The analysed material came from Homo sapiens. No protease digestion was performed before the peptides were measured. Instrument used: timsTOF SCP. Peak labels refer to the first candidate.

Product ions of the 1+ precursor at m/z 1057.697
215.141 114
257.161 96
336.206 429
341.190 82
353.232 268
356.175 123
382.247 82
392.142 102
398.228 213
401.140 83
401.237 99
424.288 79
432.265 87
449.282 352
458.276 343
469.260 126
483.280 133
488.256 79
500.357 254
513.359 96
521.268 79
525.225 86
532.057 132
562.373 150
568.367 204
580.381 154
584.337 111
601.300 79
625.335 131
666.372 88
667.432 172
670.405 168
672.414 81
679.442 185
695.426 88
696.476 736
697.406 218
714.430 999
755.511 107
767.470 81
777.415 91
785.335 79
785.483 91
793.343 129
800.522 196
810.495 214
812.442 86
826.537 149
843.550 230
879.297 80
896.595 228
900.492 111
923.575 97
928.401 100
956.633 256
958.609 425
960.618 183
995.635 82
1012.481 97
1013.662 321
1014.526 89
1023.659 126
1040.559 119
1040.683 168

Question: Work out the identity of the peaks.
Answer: 215.14 = b2, 353.23 = int(PVR), 500.36 = y4, 679.44 = y6-17, 696.48 = y6, 697.41 = b6-17, 714.43 = b6, 810.50 = b7-17, 843.55 = y7, 923.58 = b8-17, 956.63 = y8

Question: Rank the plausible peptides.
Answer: TLFPVRLLV (prob. 99%)

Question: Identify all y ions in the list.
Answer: y4, y6, y7 and y8.

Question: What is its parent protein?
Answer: Lysophosphatidylcholine acyltransferase 1 (LPCAT1, Q8NF37), residues 52 to 60.